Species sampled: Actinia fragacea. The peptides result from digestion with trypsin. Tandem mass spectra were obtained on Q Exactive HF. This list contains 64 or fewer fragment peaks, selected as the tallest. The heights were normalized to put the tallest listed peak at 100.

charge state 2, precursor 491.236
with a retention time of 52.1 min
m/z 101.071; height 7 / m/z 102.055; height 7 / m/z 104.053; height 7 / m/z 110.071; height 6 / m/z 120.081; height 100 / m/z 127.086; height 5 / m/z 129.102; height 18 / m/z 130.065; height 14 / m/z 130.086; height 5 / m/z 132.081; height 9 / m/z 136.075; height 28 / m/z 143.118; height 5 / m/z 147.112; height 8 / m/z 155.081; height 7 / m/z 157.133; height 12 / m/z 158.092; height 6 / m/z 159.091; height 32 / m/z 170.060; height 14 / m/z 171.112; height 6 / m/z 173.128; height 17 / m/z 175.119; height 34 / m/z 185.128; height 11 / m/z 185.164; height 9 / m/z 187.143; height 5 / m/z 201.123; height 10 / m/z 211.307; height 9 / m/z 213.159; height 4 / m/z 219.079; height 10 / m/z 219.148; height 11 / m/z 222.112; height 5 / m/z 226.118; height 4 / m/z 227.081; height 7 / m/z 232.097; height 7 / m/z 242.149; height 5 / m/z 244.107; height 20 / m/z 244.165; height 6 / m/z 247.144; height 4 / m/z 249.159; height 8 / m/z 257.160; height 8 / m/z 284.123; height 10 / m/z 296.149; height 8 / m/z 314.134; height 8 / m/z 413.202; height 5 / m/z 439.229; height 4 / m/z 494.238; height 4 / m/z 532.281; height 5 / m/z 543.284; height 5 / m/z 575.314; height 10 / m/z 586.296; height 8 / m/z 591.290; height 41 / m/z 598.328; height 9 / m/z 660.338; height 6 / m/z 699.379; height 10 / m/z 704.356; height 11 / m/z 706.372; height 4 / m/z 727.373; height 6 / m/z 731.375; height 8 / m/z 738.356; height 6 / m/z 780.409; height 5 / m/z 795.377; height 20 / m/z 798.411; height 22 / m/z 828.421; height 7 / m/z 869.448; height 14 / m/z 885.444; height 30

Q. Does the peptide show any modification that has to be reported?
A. No modification to report.

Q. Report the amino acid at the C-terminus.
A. Arginine (R).

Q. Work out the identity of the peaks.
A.
175.12	y1
494.24	y4
591.29	y5
296.15	y5++
738.36	y6
795.38	y7
244.11	b2
158.09	y1-NH3
104.05	Imm-M
120.08	Imm-F
159.09	Imm-W

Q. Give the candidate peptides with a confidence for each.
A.
1. WGFPMTSR [confident]

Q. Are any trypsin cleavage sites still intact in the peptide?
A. Count: 0.

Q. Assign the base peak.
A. The peak at m/z 120.081 is Imm-F: the immonium ion of phenylalanine.